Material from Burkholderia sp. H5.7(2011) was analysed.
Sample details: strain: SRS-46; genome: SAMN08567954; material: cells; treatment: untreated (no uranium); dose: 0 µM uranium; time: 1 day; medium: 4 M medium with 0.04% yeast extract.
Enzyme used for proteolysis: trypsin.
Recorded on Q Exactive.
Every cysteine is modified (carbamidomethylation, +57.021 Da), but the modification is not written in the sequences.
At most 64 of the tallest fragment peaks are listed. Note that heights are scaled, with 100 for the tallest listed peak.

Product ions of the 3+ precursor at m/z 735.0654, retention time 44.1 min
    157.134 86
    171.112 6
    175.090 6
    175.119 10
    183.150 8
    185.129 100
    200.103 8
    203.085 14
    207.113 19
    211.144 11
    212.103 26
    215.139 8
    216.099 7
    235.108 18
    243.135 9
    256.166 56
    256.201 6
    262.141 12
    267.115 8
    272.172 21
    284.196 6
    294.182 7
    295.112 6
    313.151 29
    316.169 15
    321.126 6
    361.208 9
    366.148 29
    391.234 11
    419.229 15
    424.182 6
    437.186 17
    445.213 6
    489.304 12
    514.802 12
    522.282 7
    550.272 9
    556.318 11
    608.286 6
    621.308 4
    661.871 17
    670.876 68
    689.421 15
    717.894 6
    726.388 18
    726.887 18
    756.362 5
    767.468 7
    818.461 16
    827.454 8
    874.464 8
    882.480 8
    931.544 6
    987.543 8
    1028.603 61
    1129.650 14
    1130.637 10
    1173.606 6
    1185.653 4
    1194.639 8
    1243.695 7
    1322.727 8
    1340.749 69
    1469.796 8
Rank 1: ALAYMALEPNTPIESIKVDK [0.99]
Elemental formula: C99H163N23O31S
Mass error: +6.2 ppm
Bond coverage: 16 of 19
From protein: 3-isopropylmalate dehydratase large subunit (leuC, A0AA88Z0W0)
Residues: 322-341
Order not shown by the fragments: A1-L2, S15-I16, D19-K20
Marked peaks: a2 (157.134), int MA-CO (175.090), int PI-CO (183.150), b2 (185.129), int MA (203.085), int AY-CO (207.113), int PI (211.144), int PN (212.103), int LE-CO (215.139), int NT (216.099), int AY (235.108), int LE (243.135), b3 (256.166), y2 (262.141), int YM-CO (267.115), int YM (295.112), int PNT (313.151), int MAL (316.169), y3 (361.208), int AYM (366.148), a4 (391.234), b4 (419.229), int AYMA (437.186), int MALE (445.213), y4 (489.304), y9^2+ (514.802), b5 (550.272), y10-H2O^2+ (556.318), b6 (621.308), y12-H2O^2+ (661.871), y12^2+ (670.876), y6 (689.421), y13-H2O^2+ (726.388), y13-NH3^2+ (726.887), y7 (818.461), y15^2+ (827.454), y8 (931.544), y9 (1028.603), y10 (1129.650), y11 (1243.695), y12-H2O (1322.727), y12 (1340.749), y13 (1469.796)